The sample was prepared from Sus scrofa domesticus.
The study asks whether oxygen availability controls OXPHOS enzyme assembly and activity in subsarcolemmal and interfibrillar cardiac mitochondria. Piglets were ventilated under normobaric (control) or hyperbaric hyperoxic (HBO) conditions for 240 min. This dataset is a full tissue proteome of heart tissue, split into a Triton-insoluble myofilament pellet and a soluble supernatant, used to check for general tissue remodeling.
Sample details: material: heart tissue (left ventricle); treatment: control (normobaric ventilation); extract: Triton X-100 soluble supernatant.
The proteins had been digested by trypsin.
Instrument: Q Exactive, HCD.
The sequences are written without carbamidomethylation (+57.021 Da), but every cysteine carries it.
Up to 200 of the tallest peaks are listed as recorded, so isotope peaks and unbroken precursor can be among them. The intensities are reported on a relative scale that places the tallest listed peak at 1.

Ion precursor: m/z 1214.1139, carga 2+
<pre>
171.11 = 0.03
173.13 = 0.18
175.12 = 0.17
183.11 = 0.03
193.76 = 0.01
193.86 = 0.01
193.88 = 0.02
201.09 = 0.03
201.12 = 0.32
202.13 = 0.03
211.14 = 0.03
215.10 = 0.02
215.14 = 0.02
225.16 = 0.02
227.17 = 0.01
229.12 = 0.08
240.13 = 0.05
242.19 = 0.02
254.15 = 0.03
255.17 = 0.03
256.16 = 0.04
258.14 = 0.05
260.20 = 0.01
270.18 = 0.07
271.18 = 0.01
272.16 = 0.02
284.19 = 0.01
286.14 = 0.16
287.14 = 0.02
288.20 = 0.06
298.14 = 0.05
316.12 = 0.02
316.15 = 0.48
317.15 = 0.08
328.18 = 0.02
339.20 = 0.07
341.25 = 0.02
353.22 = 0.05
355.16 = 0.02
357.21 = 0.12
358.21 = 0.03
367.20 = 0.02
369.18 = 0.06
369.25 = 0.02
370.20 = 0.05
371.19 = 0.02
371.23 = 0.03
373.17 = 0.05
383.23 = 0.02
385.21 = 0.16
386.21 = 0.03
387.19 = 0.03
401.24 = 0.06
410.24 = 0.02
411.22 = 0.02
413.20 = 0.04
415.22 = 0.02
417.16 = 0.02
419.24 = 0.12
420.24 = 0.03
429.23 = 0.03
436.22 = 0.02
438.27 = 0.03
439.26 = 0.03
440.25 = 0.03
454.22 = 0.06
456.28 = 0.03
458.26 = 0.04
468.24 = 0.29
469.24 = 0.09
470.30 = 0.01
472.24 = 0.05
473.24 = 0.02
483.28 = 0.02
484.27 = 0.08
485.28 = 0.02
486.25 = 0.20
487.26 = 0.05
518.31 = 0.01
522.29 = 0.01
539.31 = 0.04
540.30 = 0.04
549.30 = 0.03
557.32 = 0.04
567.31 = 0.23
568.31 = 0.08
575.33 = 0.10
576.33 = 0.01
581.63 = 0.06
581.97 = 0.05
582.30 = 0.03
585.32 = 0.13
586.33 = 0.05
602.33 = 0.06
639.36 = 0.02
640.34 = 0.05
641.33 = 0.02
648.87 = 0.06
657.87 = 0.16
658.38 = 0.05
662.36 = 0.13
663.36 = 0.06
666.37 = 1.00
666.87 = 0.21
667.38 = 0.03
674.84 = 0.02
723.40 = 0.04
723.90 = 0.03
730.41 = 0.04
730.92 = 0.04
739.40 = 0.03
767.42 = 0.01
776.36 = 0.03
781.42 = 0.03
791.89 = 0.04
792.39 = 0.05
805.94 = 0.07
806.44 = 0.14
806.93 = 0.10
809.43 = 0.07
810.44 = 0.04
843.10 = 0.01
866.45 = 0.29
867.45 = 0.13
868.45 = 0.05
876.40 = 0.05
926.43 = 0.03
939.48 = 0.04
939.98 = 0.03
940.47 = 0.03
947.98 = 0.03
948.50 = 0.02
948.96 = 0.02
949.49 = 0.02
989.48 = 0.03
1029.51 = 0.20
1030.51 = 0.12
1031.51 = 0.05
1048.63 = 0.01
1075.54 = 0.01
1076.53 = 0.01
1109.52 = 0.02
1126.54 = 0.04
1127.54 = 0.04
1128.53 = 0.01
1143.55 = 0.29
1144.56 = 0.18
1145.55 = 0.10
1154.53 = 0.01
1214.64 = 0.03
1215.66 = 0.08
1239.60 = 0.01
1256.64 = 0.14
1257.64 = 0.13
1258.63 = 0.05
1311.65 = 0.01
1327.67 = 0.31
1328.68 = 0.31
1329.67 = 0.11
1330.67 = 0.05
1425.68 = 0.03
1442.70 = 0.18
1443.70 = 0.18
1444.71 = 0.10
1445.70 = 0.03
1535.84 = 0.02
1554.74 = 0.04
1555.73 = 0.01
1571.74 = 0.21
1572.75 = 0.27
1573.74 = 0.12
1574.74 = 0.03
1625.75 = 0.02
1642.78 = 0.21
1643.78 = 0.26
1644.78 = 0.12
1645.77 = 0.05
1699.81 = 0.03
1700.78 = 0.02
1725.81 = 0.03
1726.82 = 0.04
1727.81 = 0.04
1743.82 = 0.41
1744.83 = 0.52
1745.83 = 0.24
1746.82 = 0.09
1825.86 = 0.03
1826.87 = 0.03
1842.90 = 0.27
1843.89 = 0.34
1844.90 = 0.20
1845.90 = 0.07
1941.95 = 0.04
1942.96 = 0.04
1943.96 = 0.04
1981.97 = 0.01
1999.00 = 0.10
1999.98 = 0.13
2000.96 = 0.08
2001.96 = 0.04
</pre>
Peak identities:
171.11 → int. IG
173.13 → a2
175.12 → y1
183.11 → b2-H2O
201.09 → int. AE
201.12 → b2
202.13 → b2 isotope
215.10 → int. VD
229.12 → int. DI
254.15 → int. VTA-H2O
256.16 → int. GVV
270.18 → int. IGV
271.18 → y2-NH3
272.16 → int. VTA
286.14 → int. DIG
287.14 → int. DIG isotope
288.20 → y2
298.14 → b3-H2O
316.15 → b3
317.15 → b3 isotope
328.18 → int. VDI
357.21 → int. GVVT
358.21 → int. GVVT isotope
369.25 → int. IGVV
371.23 → int. VVTA
385.21 → int. VDIG
386.21 → int. VDIG isotope
411.22 → b4-H2O
417.16 → int. TAED
419.24 → y3
420.24 → y3 isotope
429.23 → b4
458.26 → a5
468.24 → b5-H2O
469.24 → b5-H2O isotope
486.25 → b5
487.26 → b5 isotope
518.31 → y4
557.32 → a6
567.31 → b6-H2O
568.31 → b6-H2O isotope
575.33 → y5
576.33 → y5 isotope
585.32 → b6
586.33 → b6 isotope
662.36 → y6
663.36 → y6 isotope
666.37 → b7-H2O
667.38 → b7-H2O isotope
767.42 → b8-H2O
809.43 → y7
810.44 → y7 isotope
866.45 → y8
867.45 → y8 isotope
868.45 → y8 2nd isotope
1029.51 → y9
1030.51 → y9 isotope
1031.51 → y9 2nd isotope
1126.54 → y10-NH3
1127.54 → y10-NH3 isotope
1128.53 → y10-NH3 2nd isotope
1143.55 → y10
1144.56 → y10 isotope
1145.55 → y10 2nd isotope
1239.60 → y11-NH3
1256.64 → y11
1257.64 → y11 isotope
1258.63 → y11 2nd isotope
1327.67 → y12
1328.68 → y12 isotope
1329.67 → y12 2nd isotope
1330.67 → y12 3rd isotope
1425.68 → y13-NH3
1442.70 → y13
1443.70 → y13 isotope
1444.71 → y13 2nd isotope
1445.70 → y13 3rd isotope
1571.74 → y14
1572.75 → y14 isotope
1573.74 → y14 2nd isotope
1574.74 → y14 3rd isotope
1625.75 → y15-NH3
1642.78 → y15
1643.78 → y15 isotope
1644.78 → y15 2nd isotope
1645.77 → y15 3rd isotope
1725.81 → y16-H2O
1726.82 → y16-H2O isotope
1727.81 → y16-H2O 2nd isotope
1743.82 → y16
1744.83 → y16 isotope
1745.83 → y16 2nd isotope
1746.82 → y16 3rd isotope
1825.86 → y17-NH3
1826.87 → y17-NH3 isotope
1842.90 → y17
1843.89 → y17 isotope
1844.90 → y17 2nd isotope
1845.90 → y17 3rd isotope
1941.95 → y18
1942.96 → y18 isotope
1943.96 → y18 2nd isotope
1981.97 → y19-NH3
1999.00 → y19
Candidates, best first:
1) TVDIGVVTAEDALNYGFSGVMLR - 99%
Precursor mass error: -0.8 ppm | Matched intensity: 77% | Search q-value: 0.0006 | Order not shown by the fragments: T1-V2